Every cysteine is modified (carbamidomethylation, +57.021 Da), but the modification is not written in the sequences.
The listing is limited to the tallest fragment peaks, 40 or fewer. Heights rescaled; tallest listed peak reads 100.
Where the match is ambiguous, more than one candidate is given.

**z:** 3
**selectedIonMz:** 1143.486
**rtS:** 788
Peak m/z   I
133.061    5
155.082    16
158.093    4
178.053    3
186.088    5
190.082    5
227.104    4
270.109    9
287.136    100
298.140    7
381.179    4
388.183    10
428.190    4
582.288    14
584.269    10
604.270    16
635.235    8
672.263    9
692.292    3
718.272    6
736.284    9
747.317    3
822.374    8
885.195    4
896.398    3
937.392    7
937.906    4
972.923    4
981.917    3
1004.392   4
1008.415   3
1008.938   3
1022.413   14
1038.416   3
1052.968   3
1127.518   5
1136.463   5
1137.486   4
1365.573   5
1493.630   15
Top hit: NAGNAEDPHTETQQPEATAAATSNPSSM[Oxidation]TDTPGN [highly likely]
Mods: oxidation on M28
Chemical formula: C135H210N42O61S
Theoretical neutral mass: 3427.4342 Da
Share of listed intensity explained: 69%
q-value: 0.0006
Protein: BAG family molecular chaperone regulator 3 (BAG3, O95817)
Position in protein: 538-571
Protein's organism: Homo sapiens
Measured neutral mass: 3427.436 Da
Specificity: one end was not made by the enzyme
Peak annotations: y3 (287.14); int(PG) (155.08); b14 (1493.63); y10 (1022.41); y4 (388.18); y3-NH3 (270.11); b7 (672.26); int(PSSM[Oxidation]TD) (635.24); int(PEA) (298.14); y2 (190.08); b11 (1136.46); y1 (133.06); b13 (1365.57); b2 (186.09); a2 (158.09); b5 (428.19); prec-H2O+++ (1137.49); b19-H2O++ (972.92); int(PE) (227.10); b14++ (747.32); b20-NH3++ (1008.94); b21++ (1052.97)

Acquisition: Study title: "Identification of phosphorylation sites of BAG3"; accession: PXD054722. This one is from Homo sapiens. The study asks which BAG3 residues are phosphorylated by CaMKII, a kinase activated during proteasome inhibition. FLAG-tagged BAG3 was co-expressed in HEK293 cells with an empty Myc vector or with CaMKIIβ or CaMKIIδ (D-S) Myc constructs. BAG3 was then immunopurified and its phosphosites were mapped by LC-MS/MS. Sample conditions: strain: HEK293; material: cells; genotype: BAG3-FLAG + CaMKIIδ(D-S)-Myc overexpression; extract: anti-FLAG immunoprecipitate, BAG3 gel band, trypsin digest. Proteolysis: trypsin. Precursors were fragmented using HCD; instrument: Q Exactive.